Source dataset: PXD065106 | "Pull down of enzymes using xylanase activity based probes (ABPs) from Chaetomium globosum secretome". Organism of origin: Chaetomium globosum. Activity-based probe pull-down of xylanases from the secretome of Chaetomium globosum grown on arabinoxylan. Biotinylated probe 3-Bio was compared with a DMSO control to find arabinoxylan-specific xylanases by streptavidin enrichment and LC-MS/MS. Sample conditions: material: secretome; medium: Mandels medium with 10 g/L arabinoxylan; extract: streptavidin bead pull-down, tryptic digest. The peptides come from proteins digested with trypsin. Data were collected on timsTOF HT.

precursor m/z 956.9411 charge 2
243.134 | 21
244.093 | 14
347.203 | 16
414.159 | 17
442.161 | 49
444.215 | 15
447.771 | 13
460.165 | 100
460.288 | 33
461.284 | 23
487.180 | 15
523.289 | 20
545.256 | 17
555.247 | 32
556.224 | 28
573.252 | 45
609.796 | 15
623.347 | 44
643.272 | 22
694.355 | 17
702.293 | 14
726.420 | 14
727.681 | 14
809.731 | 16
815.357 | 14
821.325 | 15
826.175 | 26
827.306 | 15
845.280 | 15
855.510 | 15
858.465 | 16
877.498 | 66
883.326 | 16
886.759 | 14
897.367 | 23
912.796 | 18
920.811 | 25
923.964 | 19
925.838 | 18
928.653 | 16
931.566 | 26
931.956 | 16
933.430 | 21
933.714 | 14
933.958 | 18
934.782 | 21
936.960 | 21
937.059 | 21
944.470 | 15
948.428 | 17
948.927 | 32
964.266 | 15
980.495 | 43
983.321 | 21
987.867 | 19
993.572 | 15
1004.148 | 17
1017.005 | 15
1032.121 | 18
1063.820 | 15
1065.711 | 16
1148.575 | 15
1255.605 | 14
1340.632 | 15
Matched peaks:
347.203 y3 +ATR
460.288 y4 +L
623.347 y5 +Y
980.495 y8 +GNW
1340.632 y11 +SSW
460.165 b4
573.252 b5 +I
1148.575 y9-18
442.161 b4-18
555.247 b5-18
556.224 b5-17
545.256 a5
948.428 prec-17(2+)
948.927 prec-17(2+) M+1
Top hit: ESNEISSWGNWYLATR
P(correct): 0.90
Chemical formula: C85H121N23O28; Theoretical neutral mass: 1911.8751 Da; Precursor error: -3.9 ppm; Explained intensity: 35%; Cleavages seen: 6 of 15; From protein: Glutaminase A (CHGG_08689, Q2GTL5); Residues: 191-206; Precursor neutral mass: 1911.868 Da; Order not shown by the fragments: E1-E4, S6-W8, G9-W11, A14-R16